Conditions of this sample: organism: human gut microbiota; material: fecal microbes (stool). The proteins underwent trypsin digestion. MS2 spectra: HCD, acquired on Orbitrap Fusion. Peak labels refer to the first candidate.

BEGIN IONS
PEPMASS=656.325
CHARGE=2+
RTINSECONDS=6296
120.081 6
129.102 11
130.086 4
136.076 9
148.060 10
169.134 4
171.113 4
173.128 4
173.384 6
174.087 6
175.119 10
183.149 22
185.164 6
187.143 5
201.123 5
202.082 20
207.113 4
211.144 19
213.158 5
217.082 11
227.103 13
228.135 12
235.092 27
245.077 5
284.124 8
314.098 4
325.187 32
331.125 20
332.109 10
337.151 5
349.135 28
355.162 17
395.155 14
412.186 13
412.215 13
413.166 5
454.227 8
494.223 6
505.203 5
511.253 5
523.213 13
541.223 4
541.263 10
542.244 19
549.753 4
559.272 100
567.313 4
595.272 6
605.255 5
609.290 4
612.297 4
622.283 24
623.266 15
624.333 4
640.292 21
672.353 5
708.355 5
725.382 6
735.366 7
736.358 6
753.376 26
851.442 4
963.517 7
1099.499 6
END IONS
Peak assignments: 148.06 (y1); 174.09 (NS-CO internal); 183.15 (IP-CO internal); 185.16 (VI-CO internal); 202.08 (NS internal); 211.14 (IP internal); 213.16 (VI internal); 217.08 (y2-H2O); 227.10 (PE internal); 228.14 (QV internal); 235.09 (y2); 284.12 (b3); 325.19 (PIN internal); 331.13 (y3-H2O); 332.11 (y3-NH3); 337.15 (PEQ-H2O internal); 349.14 (y3); 355.16 (PEQ internal); 395.16 (b4-H2O); 412.22 (PINS internal); 413.17 (b4); 454.23 (PEQV internal); 523.21 (b5-H2O); 541.22 (b5); 541.26 (y5-H2O); 542.24 (y5-NH3); 559.27 (y5); 567.31 (PEQVI internal); 612.30 (a6); 622.28 (b6-H2O); 623.27 (b6-NH3); 640.29 (b6); 672.35 (y6); 725.38 (a7); 735.37 (b7-H2O); 753.38 (b7); 963.52 (b9)
Top candidate: EGPEQVIPINSE (99%)
Chemical formula: C56H90N14O22
Calculated monoisotopic mass: 1310.6354 Da
Intensity explained: 79%
Cleavages seen: 8 of 11
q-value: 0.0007
Cleavage: one end was not made by the enzyme